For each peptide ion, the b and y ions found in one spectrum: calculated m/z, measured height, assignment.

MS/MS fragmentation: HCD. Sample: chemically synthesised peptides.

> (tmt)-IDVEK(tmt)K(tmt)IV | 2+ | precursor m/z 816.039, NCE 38
231.1703 (230) <y2>
343.2543 (410) <b1>
458.2812 (999) <b2>
473.3467 (140) <y4++>
522.3287 (110) <b5++>
557.3496 (170) <b3>
587.4022 (619) <y6++>
588.4282 (300) <y3>
644.9156 (200) <y7++>
686.3922 (240) <b4>
700.9576 (809) <b6++>
757.4997 (639) <b7++>
945.6861 (270) <y4>
1074.7288 (210) <y5>
1173.7971 (340) <y6>
1288.8241 (370) <y7>

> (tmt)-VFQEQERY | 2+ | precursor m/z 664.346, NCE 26
182.0812 (140) <y1>
329.2386 (589) <b1>
338.1823 (390) <y2>
467.2249 (50) <y3>
476.3070 (290) <b2>
500.2302 (70) <y7++>
573.8089 (619) <b7++>
595.2834 (440) <y4>
604.3656 (410) <b3>
724.3260 (130) <y5>
733.4082 (779) <b4>
852.3846 (150) <y6>
861.4668 (390) <b5>
990.5094 (609) <b6>
999.4531 (999) <y7>

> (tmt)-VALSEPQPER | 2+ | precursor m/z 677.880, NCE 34
175.1190 (350) <y1>
329.2386 (410) <b1>
400.2757 (300) <b2>
401.2143 (140) <y3>
513.3598 (240) <b3>
600.3918 (210) <b4>
626.3256 (999) <y5>
729.4344 (919) <b5>
755.3682 (40) <y6>
826.4872 (40) <b6>
842.4003 (220) <y7>
954.5458 (330) <b7>
955.4843 (210) <y8>
1026.5215 (589) <y9>
1180.6411 (140) <b9>